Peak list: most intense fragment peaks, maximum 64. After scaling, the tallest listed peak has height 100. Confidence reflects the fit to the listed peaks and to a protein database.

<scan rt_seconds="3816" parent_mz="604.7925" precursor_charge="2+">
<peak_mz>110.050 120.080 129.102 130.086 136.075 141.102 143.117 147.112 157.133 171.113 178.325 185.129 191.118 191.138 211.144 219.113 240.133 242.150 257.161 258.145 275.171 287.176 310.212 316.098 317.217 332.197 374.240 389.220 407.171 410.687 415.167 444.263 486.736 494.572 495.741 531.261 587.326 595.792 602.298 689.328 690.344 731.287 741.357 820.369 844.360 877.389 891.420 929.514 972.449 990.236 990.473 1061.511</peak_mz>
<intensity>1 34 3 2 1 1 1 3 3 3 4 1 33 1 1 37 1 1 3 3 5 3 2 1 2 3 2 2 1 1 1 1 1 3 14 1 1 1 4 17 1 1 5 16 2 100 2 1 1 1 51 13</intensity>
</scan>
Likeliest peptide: FAIGMSC(nem)VQK
ID confidence: 99%
Mods: N-ethylmaleimide on C7
Calculated monoisotopic mass: 1207.5730 Da
Precursor mass error: -2.1 ppm
Cleavages seen: 9 of 9
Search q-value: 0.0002
Ions assigned: imm F (120.08); y1-H2O+ (129.10); y1-NH3+ (130.09); int. IG-CO (143.12); y1+ (147.11); int. AI-CO (157.13); int. IG (171.11); int. AI (185.13); a2+ (191.12); b2+ (219.11); int. AIG (242.15); y2-H2O+ (257.16); y2-NH3+ (258.15); y2+ (275.17); int. SC(nem) (316.10); b3+ (332.20); y3+ (374.24); b4+ (389.22); y6++ (410.69); int. SC(nem)V (415.17); y8-H2O++ (486.74); y8++ (495.74); y9++ (531.26); p-H2O++ (595.79); y4+ (602.30); y5+ (689.33); y6+ (820.37); y7+ (877.39); y8+ (990.47); y9+ (1061.51)

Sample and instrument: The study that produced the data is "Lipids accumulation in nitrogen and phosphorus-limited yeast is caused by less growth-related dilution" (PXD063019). The study covers Yarrowia lipolytica and Rhodotorula toruloides. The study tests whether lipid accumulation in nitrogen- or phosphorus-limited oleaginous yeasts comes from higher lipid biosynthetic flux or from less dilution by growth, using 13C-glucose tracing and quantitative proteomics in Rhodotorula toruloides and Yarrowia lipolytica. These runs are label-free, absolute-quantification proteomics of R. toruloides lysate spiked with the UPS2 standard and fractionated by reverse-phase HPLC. The sample: strain: IFO0880; material: cells; method: label-free data-dependent acquisition, Orbitrap Fusion Lumos. Cleavage enzyme: trypsin. For these spectra the fragmentation method was HCD.